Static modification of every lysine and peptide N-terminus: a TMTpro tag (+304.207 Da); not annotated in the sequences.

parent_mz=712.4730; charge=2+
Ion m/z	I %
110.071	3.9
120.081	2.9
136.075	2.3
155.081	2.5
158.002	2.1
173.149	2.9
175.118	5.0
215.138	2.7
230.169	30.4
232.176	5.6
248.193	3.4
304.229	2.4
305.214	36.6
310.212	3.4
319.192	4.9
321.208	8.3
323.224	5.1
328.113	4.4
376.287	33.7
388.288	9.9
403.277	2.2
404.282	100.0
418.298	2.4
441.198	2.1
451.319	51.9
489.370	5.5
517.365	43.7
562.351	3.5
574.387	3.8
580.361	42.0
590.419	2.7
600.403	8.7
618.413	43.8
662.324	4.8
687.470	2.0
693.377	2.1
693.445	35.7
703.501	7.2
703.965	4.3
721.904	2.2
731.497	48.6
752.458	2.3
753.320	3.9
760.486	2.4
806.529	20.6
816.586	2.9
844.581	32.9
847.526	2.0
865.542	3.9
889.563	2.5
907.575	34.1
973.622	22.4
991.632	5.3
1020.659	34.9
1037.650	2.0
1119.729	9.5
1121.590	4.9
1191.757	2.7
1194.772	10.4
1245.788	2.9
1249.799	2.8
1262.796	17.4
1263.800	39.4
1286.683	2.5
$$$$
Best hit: VLTLIEK (confidence 0.65); VITLIEK (confidence 0.35)
The I/L forms fit the peaks equally well.
Observed mass: 1422.931 Da
Peak labels, assuming the first: int(LT) at 215.138, whole tag at 305.214, a1 at 376.287, b1 at 404.282, y1 at 451.319, a2 at 489.370, b2 at 517.365, y2-H2O at 562.351, y2 at 580.361, a3 at 590.419, b3-H2O at 600.403, b3 at 618.413, y3 at 693.445, a4 at 703.501, b4 at 731.497, y4 at 806.529, a5 at 816.586, b5 at 844.581, y5-H2O at 889.563, y5 at 907.575, b6 at 973.622, y6 at 1020.659

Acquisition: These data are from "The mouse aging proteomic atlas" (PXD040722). The sample material stems from Mus musculus. Sample details: strain: C57BL/6J; genotype: wild type; mixed in run: ages 6, 15, 24 and 30 months. Digestion: trypsin. Which instrument? Orbitrap Fusion Lumos.